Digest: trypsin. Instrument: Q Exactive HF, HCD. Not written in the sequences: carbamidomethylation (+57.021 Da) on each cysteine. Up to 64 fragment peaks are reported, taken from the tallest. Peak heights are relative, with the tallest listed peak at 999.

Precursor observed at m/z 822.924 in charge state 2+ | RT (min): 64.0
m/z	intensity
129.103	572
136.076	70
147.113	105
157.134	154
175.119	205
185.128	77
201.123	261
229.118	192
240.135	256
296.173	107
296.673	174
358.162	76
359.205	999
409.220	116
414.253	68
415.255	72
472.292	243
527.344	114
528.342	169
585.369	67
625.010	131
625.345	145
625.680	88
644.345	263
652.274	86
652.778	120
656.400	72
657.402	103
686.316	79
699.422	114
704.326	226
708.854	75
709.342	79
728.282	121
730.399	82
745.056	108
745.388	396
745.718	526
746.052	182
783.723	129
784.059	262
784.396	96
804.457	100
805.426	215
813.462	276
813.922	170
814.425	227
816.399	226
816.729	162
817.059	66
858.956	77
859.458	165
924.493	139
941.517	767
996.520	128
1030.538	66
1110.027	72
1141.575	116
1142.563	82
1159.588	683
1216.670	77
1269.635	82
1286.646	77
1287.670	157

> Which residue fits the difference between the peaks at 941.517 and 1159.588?
Delta = 218.071; match: tryptophan (W) with dioxidation (residue mass 218.069).

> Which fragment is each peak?
175.119,y1
201.123,a2
229.118,b2
358.162,b3
359.205,y3
472.292,y4
585.369,y5
644.345,y10²⁺
686.316,b5-H2O
699.422,y6
704.326,b5
813.462,y7
813.922,p-H2O²⁺
814.425,p-H2O²⁺ iso1
924.493,y8-NH3
941.517,y8
1141.575,y9-H2O
1142.563,y9-NH3
1159.588,y9
1286.646,b10
1287.670,y10

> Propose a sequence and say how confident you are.
* DLEKW(diox)QNNLLPSR | 90%

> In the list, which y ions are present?
y1, y3, y4, y5, y6, y7, y8, y9 and y10.

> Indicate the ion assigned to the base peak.
m/z 359.205: y3, the last 3 residues (PSR), charge 1+.

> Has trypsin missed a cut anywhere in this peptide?
Yes, 1: after K4.